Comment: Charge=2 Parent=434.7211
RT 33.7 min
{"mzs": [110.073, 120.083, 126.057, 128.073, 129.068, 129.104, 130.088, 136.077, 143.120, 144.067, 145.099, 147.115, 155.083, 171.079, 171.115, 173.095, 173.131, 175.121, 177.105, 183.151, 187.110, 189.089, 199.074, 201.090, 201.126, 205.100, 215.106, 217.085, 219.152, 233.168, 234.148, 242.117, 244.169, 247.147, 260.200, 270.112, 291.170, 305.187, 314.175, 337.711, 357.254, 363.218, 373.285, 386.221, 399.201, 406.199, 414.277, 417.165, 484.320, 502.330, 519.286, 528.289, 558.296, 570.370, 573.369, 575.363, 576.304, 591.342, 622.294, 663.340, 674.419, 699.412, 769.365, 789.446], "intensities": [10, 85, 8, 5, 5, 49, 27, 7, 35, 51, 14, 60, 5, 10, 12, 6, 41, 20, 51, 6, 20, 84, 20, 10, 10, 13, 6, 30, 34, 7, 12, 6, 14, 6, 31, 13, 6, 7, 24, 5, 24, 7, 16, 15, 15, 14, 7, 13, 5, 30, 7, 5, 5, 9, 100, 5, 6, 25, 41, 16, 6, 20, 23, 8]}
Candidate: VFGEMASK
Match confidence: 98%
Calculated monoisotopic mass: 867.4160 Da; Precursor mass error: +13.4 ppm; Intensity explained: 27%; Cleavages seen: 5 of 7; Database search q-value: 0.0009; Neutral mass: 867.428 Da; Order not shown by the fragments: G3-M5
What each peak is:
ion	m/z
imm. F	120.08
y(1)-H2O	129.10
y(1)-NH3	130.09
y(1)	147.12
a(2)	219.15
y(2)	234.15
b(2)	247.15
y(3)	305.19
y(6)	622.29
y(7)	769.37

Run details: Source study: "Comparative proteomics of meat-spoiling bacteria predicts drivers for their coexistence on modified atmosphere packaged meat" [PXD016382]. Conditions of this sample: material: bacterial cells; medium: meat simulation medium; time: exponential growth phase. Protease used: trypsin. Instrument: Q Exactive HF-X, HCD.